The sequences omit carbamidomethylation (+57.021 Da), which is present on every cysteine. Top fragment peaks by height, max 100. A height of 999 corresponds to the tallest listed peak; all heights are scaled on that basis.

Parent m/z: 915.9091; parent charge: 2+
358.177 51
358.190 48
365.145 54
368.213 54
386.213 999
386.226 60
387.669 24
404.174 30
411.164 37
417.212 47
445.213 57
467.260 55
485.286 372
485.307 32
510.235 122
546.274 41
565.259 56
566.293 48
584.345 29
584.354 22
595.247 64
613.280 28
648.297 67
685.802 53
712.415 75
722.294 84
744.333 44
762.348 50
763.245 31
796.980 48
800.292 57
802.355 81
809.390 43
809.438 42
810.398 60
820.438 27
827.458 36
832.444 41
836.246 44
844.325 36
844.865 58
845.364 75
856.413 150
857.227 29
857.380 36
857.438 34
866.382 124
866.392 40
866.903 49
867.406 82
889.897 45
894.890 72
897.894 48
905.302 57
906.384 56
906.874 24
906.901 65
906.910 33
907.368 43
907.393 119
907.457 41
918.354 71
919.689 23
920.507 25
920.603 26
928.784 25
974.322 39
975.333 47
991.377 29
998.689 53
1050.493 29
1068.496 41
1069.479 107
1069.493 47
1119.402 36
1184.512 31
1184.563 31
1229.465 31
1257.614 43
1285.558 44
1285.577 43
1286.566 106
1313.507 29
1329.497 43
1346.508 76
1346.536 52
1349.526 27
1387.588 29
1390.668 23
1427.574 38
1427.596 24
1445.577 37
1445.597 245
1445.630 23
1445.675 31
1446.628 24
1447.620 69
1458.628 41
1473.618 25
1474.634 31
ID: AASQSTTDY[+79.9663]NQVVPNR
Confidence in the match: firm, 99%
Calculated monoisotopic mass: 1829.7945 Da | Mass error: +5.0 ppm | Matched intensity: 44% | Cleavages seen: 10 of 15 | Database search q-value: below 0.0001 | From protein: Rho GTPase-activating protein 21 (ARHGAP21, Q5T5U3) | Residues: 417-432 | Neutral mass: 1829.804 Da
Fragment matches: 386.213 is y3; 485.286 is y4; 1445.597 is b13; 907.393 is prec-NH3++; 1069.479 is y8; 867.406 is prec-H3PO4++ isotope; 712.415 is y6; 845.364 is y14++ isotope; 906.901 is prec-H2O++; 844.865 is y14++; 445.213 is b5; 1346.536 is b12; 358.177 is b4; 866.903 is prec-H3PO4++; 417.212 is a5; 1285.558 is y10; 1329.497 is b12-NH3; 809.438 is y7-NH3; 1427.574 is b13-H2O; 1119.402 is b10; 1184.512 is y9; 1229.465 is b11-H2O; 1474.634 is y12 isotope; 1473.618 is y12; 584.354 is y5

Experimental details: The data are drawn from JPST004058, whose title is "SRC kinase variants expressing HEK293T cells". The material is from Homo sapiens. The sample: strain: HEK293T; material: cell lysate; extract: TiO2 phosphopeptide enrichment. Proteolysis: trypsin.